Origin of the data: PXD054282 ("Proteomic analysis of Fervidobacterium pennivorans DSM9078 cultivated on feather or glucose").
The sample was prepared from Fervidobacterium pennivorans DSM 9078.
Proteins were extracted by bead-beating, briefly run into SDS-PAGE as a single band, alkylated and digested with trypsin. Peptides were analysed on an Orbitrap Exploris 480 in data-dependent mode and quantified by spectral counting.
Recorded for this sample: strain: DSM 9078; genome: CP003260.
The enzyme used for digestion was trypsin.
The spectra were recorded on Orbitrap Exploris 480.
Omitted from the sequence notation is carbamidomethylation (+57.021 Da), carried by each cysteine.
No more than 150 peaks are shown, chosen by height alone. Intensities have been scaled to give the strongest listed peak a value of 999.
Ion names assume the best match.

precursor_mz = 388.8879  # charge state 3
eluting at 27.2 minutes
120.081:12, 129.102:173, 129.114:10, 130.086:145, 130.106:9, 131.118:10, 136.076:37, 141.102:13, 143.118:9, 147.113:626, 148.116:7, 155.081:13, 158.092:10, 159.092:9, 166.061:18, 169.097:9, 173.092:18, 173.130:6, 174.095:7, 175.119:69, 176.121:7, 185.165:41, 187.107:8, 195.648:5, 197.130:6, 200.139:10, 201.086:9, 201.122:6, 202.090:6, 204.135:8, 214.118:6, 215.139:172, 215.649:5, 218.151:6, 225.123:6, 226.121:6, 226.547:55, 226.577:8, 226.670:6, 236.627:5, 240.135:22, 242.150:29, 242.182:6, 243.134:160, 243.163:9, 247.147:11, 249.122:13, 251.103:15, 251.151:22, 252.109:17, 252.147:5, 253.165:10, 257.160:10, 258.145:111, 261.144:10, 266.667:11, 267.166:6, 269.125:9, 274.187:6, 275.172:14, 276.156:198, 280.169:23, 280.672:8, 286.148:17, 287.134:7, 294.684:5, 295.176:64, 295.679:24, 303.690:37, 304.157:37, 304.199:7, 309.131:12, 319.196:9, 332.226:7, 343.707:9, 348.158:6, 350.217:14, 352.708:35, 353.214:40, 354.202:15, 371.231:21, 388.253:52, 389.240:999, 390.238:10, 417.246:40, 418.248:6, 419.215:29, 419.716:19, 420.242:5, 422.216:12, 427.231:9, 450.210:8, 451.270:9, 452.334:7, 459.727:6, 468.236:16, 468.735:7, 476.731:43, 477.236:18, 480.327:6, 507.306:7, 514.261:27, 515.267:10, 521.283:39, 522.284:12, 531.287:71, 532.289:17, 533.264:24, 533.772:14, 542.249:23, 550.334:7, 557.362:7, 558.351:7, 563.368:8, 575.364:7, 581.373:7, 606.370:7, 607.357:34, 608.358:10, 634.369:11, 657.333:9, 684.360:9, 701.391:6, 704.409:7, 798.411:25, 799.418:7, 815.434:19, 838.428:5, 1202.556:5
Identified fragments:
y1 +R	175.119
y2 +E	304.157
y3 +L	417.246
y4 +N	531.287
y6 +GL	701.391
y7 +N	815.434
b3 +VIH	350.217
b5 +NG	521.283
b5^2+	261.144
b6 +L	634.369
y1-17	158.092
y2-18	286.148
y2-17	287.134
y4-17	514.261
y6-17	684.360
y7-17	798.411
y8-17^2+	468.236
a2	185.165
a6	606.370
imm R	129.114
y1 13C	176.121
y3 13C	418.248
y8-17^2+ 13C	468.735
y4-17 13C	515.267
b5 13C	522.284
y4 13C	532.289
y7-17 13C	799.418
ID: VIHNGLNLER
Chance of being right: 0.99
Mods: none
Calculated monoisotopic mass: 1163.6411 Da
Mass error: +0.7 ppm
Matched intensity: 13%
Backbone bonds with an ion: 7 of 9
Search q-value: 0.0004
From protein: Glycosyltransferase (Ferpe_1848, H9UEF5)
Protein positions: 273-282
Organism: Fervidobacterium pennivorans
Stretches of unproven order: V1-H3